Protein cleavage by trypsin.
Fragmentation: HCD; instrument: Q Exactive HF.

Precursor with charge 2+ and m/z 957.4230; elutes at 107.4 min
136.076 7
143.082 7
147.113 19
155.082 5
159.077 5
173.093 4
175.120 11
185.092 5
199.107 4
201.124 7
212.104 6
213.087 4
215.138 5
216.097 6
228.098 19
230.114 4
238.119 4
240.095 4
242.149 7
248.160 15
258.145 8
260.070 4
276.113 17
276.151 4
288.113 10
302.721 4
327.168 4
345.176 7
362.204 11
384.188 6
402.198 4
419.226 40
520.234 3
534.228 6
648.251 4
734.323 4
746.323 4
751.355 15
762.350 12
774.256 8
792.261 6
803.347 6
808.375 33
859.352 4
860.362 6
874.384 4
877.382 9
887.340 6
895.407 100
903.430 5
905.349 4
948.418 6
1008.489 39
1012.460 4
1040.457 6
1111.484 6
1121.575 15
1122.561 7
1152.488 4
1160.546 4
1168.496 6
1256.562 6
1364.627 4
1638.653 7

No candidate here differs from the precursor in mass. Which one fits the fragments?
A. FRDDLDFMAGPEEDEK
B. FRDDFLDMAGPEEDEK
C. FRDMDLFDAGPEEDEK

A. Ion types: b and y; matched: 13 for A, 11 for B and 10 for C.

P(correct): 90%
Matched peaks:
mz,ion
147.11,y1
258.15,y2-H2O
276.15,y2
520.23,y4
534.23,b4
746.32,y6
762.35,b6
803.35,y7
874.38,y8
948.42,p-H2O^2
1012.46,a8
1040.46,b8
1111.48,b9
1152.49,y10
1168.50,b10
1638.65,b14